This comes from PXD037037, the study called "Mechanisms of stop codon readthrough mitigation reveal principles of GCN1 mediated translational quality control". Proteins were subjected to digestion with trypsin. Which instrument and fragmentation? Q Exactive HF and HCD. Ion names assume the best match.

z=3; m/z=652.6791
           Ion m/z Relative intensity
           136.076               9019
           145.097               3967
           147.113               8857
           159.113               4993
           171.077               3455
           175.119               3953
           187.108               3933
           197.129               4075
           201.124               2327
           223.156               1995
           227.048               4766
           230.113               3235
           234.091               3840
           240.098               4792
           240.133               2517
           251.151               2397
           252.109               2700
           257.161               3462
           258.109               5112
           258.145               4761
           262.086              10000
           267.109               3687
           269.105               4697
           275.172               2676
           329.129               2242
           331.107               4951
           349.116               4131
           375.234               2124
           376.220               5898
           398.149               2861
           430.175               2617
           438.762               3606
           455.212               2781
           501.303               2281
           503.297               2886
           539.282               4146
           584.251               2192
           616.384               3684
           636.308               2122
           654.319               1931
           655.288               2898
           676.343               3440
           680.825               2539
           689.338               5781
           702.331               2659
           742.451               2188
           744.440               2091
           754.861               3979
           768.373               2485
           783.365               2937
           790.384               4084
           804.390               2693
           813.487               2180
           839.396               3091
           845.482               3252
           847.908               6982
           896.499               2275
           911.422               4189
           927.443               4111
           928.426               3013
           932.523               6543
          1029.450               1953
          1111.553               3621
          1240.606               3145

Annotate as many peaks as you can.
{"175.119": "y1", "375.234": "y3", "503.297": "y4", "616.384": "y5", "744.440": "y6", "845.482": "y7", "932.523": "y8", "251.151": "b2", "654.319": "b6", "783.365": "b7", "911.422": "b8", "1111.553": "b10", "636.308": "b6-H2O", "223.156": "a2"}

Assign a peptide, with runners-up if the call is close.
HIQSTSEQLSTQLQSLR [99%]